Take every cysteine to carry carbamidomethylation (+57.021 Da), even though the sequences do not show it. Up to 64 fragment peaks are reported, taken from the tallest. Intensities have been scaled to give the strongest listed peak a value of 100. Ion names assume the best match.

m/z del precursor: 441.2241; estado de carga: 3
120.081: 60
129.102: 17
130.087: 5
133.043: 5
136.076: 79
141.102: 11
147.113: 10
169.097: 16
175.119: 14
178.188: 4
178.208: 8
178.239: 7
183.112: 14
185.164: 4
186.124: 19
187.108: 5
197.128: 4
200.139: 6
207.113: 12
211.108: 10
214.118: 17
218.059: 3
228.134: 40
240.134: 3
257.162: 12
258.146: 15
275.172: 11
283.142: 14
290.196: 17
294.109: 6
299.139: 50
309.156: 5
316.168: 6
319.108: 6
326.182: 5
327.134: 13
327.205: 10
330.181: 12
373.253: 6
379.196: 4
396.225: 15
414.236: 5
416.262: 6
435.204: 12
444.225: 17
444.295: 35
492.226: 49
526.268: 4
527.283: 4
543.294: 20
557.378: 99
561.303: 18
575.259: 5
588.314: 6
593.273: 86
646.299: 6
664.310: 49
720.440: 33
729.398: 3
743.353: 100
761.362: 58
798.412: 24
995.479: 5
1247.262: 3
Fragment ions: 147.113: y1 +K, 275.172: y2 +Q, 435.204: y3 +C, 492.226: y4 +G, 593.273: y5 +T, 664.310: y6 +A, 761.362: y7 +P, 228.134: b2 +LN, 327.205: b3 +V, 414.236: b4 +S, 561.303: b5 +F, 729.398: b7 +PA, 129.102: y1-H2O, 130.087: y1-NH3, 257.162: y2-H2O, 258.146: y2-NH3, 575.259: y5-H2O, 646.299: y6-H2O, 743.353: y7-H2O, 211.108: b2-NH3, 396.225: b4-H2O, 543.294: b5-H2O, 200.139: a2, 141.102: int. PA-CO, 169.097: int. PA, 186.124: int. NV-CO, 187.108: int. VS, 214.118: int. NV, 218.059: int. GC, 316.168: int. FPA, 319.108: int. TGC, 120.081: immonium F, 133.043: immonium C(cam)
Peptide matches: {"LNVSFPATGCQK": "high"}
PTMs: only the fixed ones
Elemental formula: C57H92N16O18S
Monoisotopic mass: 1320.6496 Da
Intensity explained: 58%
Bonds covered: 10 of 11
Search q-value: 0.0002
Measured neutral mass: 1320.650 Da
Residues the ladder does not order: L1-N2

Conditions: The study's record names Spodoptera frugiperda and Trichoplusia ni. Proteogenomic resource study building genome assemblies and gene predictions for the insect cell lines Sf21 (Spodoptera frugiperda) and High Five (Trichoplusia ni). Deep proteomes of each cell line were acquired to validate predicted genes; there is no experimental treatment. Experimental condition: strain: High Five; material: cells; extract: tryptic peptides, high pH reversed-phase prefractionated; method: MaxQuant Andromeda peak list, HCD FTMS. Proteins were digested with trypsin. Processing: isotope clusters collapsed and converted to charge 1; other peaks left as measured.